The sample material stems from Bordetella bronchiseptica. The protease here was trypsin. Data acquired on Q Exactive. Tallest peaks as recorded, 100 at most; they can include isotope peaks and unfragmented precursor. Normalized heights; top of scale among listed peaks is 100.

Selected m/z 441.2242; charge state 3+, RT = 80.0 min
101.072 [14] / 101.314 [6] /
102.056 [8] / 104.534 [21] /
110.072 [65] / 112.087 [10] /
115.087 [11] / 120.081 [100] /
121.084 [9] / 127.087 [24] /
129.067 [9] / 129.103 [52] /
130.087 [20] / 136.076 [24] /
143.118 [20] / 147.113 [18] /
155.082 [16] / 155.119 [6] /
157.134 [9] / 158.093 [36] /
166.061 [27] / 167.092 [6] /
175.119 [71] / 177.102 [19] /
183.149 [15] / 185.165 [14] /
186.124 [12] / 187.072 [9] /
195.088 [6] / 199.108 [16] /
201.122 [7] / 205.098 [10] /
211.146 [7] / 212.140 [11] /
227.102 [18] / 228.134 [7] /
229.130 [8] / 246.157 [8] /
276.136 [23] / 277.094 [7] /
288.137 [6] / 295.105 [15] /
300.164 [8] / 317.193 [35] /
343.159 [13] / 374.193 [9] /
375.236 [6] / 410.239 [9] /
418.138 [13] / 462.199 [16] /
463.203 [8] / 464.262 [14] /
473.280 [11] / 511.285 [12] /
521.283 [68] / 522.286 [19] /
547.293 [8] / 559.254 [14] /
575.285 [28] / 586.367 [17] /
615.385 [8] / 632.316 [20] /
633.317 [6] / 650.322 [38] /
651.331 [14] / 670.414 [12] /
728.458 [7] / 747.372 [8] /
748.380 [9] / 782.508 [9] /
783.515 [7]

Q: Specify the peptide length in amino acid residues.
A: A total of 12 residues.

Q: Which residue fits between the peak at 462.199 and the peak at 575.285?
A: A gap of 113.086 fits leucine or isoleucine (L/I), residue mass 113.084.

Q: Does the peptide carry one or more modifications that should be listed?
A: Yes, it bears oxidation on M1.

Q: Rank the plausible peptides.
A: M(ox)KGELPEGFAAR
Confidence in the match: 98%

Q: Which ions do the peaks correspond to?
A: 102.056 [immonium E], 112.087 [immonium R-17], 120.081 [immonium F], 121.084 [immonium F 13C], 158.093 [y(1)-17], 175.119 [y(1)], 177.102 [internal-GF-28], 186.124 [internal-KG], 187.072 [internal-GE], 199.108 [internal-PE-28], 205.098 [internal-GF], 212.140 [b(2)-64], 227.102 [internal-PE], 229.130 [y(2)-17], 246.157 [y(2)], 276.136 [b(2)], 300.164 [y(3)-17], 317.193 [y(3)], 374.193 [y(7)(2+)], 462.199 [b(4)], 463.203 [b(4) 13C], 464.262 [y(4)], 511.285 [b(5)-64], 521.283 [y(5)], 522.286 [y(5) 13C], 547.293 [a(5)], 575.285 [b(5)], 632.316 [y(6)-18], 633.317 [y(6)-18 13C], 650.322 [y(6)], 651.331 [y(6) 13C], 747.372 [y(7)]

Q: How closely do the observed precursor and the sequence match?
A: Calculation gives m/z 441.2238, hence an error of +0.9 ppm.